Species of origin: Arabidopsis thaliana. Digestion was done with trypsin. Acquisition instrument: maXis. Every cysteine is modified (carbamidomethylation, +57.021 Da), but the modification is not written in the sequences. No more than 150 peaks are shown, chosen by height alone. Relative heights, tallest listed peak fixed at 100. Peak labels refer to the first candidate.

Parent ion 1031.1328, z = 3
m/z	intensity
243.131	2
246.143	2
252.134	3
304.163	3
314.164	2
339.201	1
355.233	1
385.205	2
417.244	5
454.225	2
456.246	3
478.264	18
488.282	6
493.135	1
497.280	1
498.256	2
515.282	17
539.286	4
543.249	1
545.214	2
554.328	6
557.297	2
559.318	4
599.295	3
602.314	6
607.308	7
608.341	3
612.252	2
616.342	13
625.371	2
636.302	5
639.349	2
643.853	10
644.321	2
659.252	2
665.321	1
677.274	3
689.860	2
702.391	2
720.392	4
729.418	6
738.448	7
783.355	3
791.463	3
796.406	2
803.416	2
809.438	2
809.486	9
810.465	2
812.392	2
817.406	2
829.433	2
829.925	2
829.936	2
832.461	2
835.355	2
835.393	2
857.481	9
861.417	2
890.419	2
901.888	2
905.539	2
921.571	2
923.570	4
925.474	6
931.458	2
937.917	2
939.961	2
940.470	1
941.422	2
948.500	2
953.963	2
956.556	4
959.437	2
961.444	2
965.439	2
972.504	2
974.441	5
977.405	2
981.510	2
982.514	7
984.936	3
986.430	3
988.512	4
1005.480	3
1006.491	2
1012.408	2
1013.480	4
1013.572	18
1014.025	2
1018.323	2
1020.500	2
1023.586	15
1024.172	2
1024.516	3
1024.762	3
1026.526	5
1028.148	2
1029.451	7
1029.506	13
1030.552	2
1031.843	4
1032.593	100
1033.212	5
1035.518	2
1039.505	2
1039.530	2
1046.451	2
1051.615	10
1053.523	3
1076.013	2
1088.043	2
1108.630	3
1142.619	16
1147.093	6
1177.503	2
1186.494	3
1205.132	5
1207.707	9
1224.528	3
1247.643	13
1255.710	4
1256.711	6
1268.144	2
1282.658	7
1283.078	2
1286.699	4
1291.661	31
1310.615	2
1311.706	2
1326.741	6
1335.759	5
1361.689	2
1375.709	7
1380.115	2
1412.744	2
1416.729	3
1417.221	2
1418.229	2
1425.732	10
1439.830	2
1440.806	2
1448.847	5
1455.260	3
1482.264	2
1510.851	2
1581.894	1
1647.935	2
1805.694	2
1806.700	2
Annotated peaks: 478.264: y4, 607.308: y5 +E, 304.163: y5++, 720.392: y6 +L, 417.244: y7++ +L, 948.500: y8 +D, 1286.699: y11 +PIQ, 643.853: y11++, 1224.528: y22++, 243.131: b2 +IE, 385.205: b4 +AA, 456.246: b5 +A, 557.297: b6 +T, 644.321: b7 +S, 959.437: b11, 1805.694: b18, 702.391: y6-H2O, 539.286: b6-H2O, 941.422: b11-H2O, 1806.700: b18 13C
Assignment: IEAAATSGSGNQEDDDDEPIQDLLEPFSK
Reliability: 90%
Calculated mass: 3090.3789 Da | Explained intensity: 12% | Cleavages seen: 12 of 28 | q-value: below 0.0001 | Protein match: UBP1-associated protein 2A (UBA2A, Q9LES2) | Residues: 80-108 | Species: Arabidopsis thaliana | Precursor neutral mass: 3090.377 Da | Order not fixed by the main ion series: I1-E2, G8-N11, Q12-E18, P19-Q21, P26-K29